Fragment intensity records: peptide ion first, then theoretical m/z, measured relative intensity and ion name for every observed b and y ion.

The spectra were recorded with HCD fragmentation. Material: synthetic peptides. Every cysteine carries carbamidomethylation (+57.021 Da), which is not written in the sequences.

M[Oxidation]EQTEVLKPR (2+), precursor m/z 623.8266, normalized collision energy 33
175.119 (18) (y1)
272.172 (97) (y2)
277.085 (38) (b2)
371.235 (3) (y6^2)
400.267 (49) (y3)
405.144 (37) (b3)
421.758 (3) (y7^2)
485.788 (19) (y8^2)
506.192 (9) (b4)
513.351 (51) (y4)
550.309 (5) (y9^2)
612.419 (53) (y5)
635.234 (12) (b5)
734.303 (9) (b6)
741.462 (52) (y6)
842.509 (100) (y7)
847.387 (5) (b7)
970.568 (58) (y8)
1099.611 (15) (y9)

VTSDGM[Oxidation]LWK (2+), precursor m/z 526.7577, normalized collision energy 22
147.113 (6) (y1)
201.123 (69) (b2)
288.155 (1) (b3)
333.192 (5) (y2)
403.182 (2) (b4)
426.700 (6) (y7^2)
446.276 (2) (y3)
460.204 (1) (b5)
477.223 (17) (y8^2)
593.312 (1) (y4)
607.239 (1) (b6)
650.333 (7) (y5)
720.323 (1) (b7)
765.360 (9) (y6)
852.392 (100) (y7)
906.403 (2) (b8)
953.440 (25) (y8)

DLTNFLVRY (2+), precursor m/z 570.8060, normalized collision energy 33
182.081 (7) (y1)
229.118 (67) (b2)
275.671 (1) (y4^2)
330.166 (17) (b3)
338.182 (55) (y2)
349.205 (2) (y5^2)
406.227 (1) (y6^2)
437.251 (65) (y3)
444.209 (4) (b4)
456.751 (1) (y7^2)
480.269 (1) (b8^2)
550.335 (86) (y4)
591.277 (10) (b5)
697.403 (85) (y5)
704.361 (1) (b6)
803.430 (1) (b7)
811.446 (83) (y6)
912.494 (100) (y7)
959.531 (3) (b8)

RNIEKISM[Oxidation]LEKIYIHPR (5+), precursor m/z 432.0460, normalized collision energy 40
136.589 (1) (y2^2)
137.082 (3) (y3^3)
175.119 (100) (y1)
205.119 (6) (y3^2)
271.151 (30) (b2)
272.172 (60) (y2)
377.732 (3) (b6^2)
384.235 (18) (b3)
409.231 (25) (y3)
421.248 (4) (b7^2)
463.782 (3) (y7^2)
468.255 (4) (y11^3)
513.278 (18) (b4)
522.315 (15) (y4)
584.846 (2) (y9^2)
641.373 (11) (b5)
685.378 (31) (y5)
798.462 (10) (y6)
926.557 (3) (y7)

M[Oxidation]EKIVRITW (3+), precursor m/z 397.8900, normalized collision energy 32
205.097 (62) (y1)
277.085 (21) (b2)
306.145 (26) (y2)
387.221 (100) (b6^2)
405.180 (13) (b3)
443.763 (9) (b7^2)
494.286 (10) (b8^2)
518.264 (12) (b4)
575.330 (42) (y4)
674.398 (41) (y5)
787.482 (14) (y6)

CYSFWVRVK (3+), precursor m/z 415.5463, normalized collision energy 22
147.113 (5) (y1)
201.645 (1) (y3^2)
246.181 (1) (y2)
251.179 (4) (y4^2)
324.101 (9) (b2)
344.219 (15) (y5^2)
402.282 (9) (y3)
411.133 (5) (b3)
417.753 (17) (y6^2)
461.269 (100) (y7^2)
500.229 (5) (b7^2)
501.351 (21) (y4)
542.801 (35) (y8^2)
549.763 (3) (b8^2)
558.202 (1) (b4)
687.430 (15) (y5)
744.281 (2) (b5)
834.498 (2) (y6)
921.531 (1) (y7)

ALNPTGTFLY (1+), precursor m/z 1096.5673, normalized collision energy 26
182.081 (1) (y1)
185.128 (2) (b2)
295.165 (1) (y2)
299.171 (13) (b3)
396.224 (3) (b4)
442.234 (1) (y3)
497.272 (8) (b5)
543.281 (1) (y4)
554.293 (9) (b6)
655.341 (31) (b7)
701.350 (2) (y6)
798.403 (100) (y7)
802.409 (49) (b8)
912.446 (20) (y8)
915.493 (37) (b9)
1025.530 (1) (y9)

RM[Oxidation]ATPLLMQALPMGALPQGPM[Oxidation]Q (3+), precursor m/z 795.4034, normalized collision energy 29
147.076 (96) (y1)
391.165 (21) (y3)
400.228 (26) (b7^2)
448.186 (30) (y4)
465.749 (34) (b8^2)
529.778 (55) (b9^2)
565.296 (100) (b10^2)
673.297 (94) (y6)
686.365 (31) (b6)
799.449 (71) (b7)
904.983 (15) (b17^2)
930.490 (30) (b8)
1129.586 (15) (b10)
1142.533 (64) (y11)
1242.670 (50) (b11)

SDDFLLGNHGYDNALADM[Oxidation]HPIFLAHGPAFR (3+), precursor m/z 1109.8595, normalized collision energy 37
175.119 (14) (y1)
203.066 (9) (b2)
318.093 (60) (b3)
342.682 (3) (y6^2)
465.162 (21) (b4)
490.277 (13) (y4)
508.277 (3) (y9^2)
547.299 (32) (y5)
578.246 (10) (b5)
613.346 (11) (y11^2)
684.358 (27) (y6)
755.393 (30) (y13^2)
755.395 (30) (y7)
760.326 (3) (b14^2)
868.479 (17) (y8)
999.453 (6) (b9)
1015.547 (27) (y9)
1056.474 (4) (b10)
1225.684 (100) (y11)
1362.743 (7) (y12)
1448.608 (2) (b13)
1519.645 (3) (b14)
1818.793 (3) (b17)